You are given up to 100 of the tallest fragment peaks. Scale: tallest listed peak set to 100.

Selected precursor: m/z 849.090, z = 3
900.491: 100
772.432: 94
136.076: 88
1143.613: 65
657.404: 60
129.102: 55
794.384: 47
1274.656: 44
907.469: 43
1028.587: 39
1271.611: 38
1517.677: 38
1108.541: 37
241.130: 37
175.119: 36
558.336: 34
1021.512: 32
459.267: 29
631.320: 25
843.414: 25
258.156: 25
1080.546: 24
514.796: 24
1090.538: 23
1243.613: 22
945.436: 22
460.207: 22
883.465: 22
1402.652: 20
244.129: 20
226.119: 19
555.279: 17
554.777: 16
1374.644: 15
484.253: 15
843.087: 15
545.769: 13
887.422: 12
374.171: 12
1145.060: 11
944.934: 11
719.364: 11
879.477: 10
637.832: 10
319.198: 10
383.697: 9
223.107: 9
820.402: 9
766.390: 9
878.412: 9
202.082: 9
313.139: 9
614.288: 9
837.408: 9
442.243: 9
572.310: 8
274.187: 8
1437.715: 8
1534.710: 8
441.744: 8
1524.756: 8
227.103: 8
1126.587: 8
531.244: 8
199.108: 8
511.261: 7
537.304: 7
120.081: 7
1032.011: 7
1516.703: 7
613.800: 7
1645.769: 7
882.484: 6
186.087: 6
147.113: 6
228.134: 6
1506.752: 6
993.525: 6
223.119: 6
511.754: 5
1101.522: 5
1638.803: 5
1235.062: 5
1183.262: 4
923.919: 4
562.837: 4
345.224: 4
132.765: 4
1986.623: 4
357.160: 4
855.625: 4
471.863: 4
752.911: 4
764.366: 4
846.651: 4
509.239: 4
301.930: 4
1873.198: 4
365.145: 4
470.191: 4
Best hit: TRPEFYLNSYMN[Deamidated]KQDVVNAVR 99%
Mods: deamidation on N12
Calculated monoisotopic mass: 2544.2431 Da
Backbone bonds with an ion: 18 of 20
Taxon: Homo sapiens
Neutral mass: 2544.248 Da
Residues whose order the peaks leave open: T1-R2, P3-E4
Interpreted peaks:
immonium F: 120.081
immonium Y: 136.076
y1: 175.119
internal-NA: 186.087
internal-PE-CO: 199.108
internal-NS: 202.082
internal-PE: 227.103
internal-LN: 228.134
b2-NH3: 241.130
internal-N[Deamidated]K: 244.129
b2: 258.156
y2: 274.187
y3: 345.224
internal-NSY: 365.145
internal-PEF: 374.171
y8-H2O++: 441.744
y4-NH3: 442.243
y4: 459.267
b4: 484.253
b8++: 511.261
y9++: 514.796
b9-H2O++: 545.769
b9++: 554.777
b9++ isotope: 555.279
y5: 558.336
y10++: 572.310
b5-NH3: 614.288
b5: 631.320
y11++: 637.832
y6: 657.404
y12++: 719.364
internal-PEFYLN: 764.366
a6: 766.390
y7: 772.432
b6: 794.384
precursor-H2O+++: 843.087
precursor-NH3+++: 843.414
b14-H2O++: 878.412
a7: 879.477
y8-H2O: 882.484
y8-NH3: 883.465
b14++: 887.422
y8: 900.491
b7: 907.469
b15++: 944.934
b15++ isotope: 945.436
b8: 1021.512
y9: 1028.587
a9: 1080.546
b9-H2O: 1090.538
b9: 1108.541
y10-NH3: 1126.587
y10: 1143.613
a10: 1243.613
b10: 1271.611
y11: 1274.656
a11: 1374.644
b11: 1402.652
y12: 1437.715
y13-H2O: 1506.752
b12: 1517.677
y13: 1524.756
y14: 1638.803
b13: 1645.769

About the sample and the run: The specimen is from Homo sapiens. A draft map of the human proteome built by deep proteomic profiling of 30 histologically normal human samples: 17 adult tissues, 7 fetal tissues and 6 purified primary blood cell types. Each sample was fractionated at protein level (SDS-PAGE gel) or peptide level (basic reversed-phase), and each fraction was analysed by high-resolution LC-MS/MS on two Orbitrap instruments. Proteins were proteolysed with trypsin. Peptide fragmentation: HCD.